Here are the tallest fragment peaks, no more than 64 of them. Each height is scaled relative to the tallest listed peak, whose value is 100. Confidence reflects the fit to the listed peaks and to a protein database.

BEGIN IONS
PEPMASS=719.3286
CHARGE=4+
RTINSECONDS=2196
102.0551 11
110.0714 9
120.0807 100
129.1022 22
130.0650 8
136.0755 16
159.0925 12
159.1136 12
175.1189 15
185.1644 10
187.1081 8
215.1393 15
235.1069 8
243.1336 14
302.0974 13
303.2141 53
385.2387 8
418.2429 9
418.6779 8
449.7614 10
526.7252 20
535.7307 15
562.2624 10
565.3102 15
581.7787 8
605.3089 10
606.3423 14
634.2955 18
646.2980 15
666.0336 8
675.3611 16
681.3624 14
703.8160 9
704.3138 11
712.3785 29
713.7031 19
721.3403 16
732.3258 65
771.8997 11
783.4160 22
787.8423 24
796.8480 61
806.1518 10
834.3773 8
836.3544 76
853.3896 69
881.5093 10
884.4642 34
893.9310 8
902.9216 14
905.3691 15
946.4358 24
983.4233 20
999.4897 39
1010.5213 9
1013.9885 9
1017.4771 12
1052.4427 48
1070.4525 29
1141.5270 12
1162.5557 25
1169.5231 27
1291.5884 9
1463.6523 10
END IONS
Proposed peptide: GGRFTDSDFSVLEGDEYDTAFFDKR, high, 99%
Elemental formula: C127H180N32O45 | Calculated monoisotopic mass: 2873.2780 Da | Bond coverage: 18 of 24 | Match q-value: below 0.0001 | Order taken from the database: G1-D6, S7-D8
Peak annotations: 120.0807 = F immonium, 836.3544 = b8, 853.3896 = y14^2+, 732.3258 = y12^2+, 796.8480 = y13^2+, 303.2141 = y2, 1052.4427 = b10-18, 999.4897 = y8, 884.4642 = y7, 1070.4525 = b10, 712.3785 = y5, 1169.5231 = b11, 1162.5557 = y9, 787.8423 = y13-18^2+, 946.4358 = y16^2+, 783.4160 = y6, 526.7252 = b10-18^2+, 983.4233 = b9, 634.2955 = b6, 136.0755 = Y immonium, 175.1189 = y1, 535.7307 = b10^2+, 215.1393 = int(LE-28), 565.3102 = y4, 646.2980 = y10^2+, 902.9216 = y15^2+, 243.1336 = int(LE), 302.0974 = int(EGD), 159.1136 = int(SV-28), 1141.5270 = a11, 102.0551 = E immonium, 704.3138 = y11^2+ 13C, 1463.6523 = y12, 703.8160 = y11^2+, 418.2429 = y3, 1291.5884 = y10, 418.6779 = b8^2+, 581.7787 = y9^2+, 235.1069 = int(FS), 187.1081 = int(SV)

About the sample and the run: The specimen is from Akkermansia muciniphila ATCC BAA-835. Sample conditions: strain: MucT (ATCC BAA-835); material: cells; medium: basal medium; treatment: vehicle control; time: 21 h. Digestion: trypsin. The spectra come from Orbitrap Exploris 480, and fragmentation was by HCD.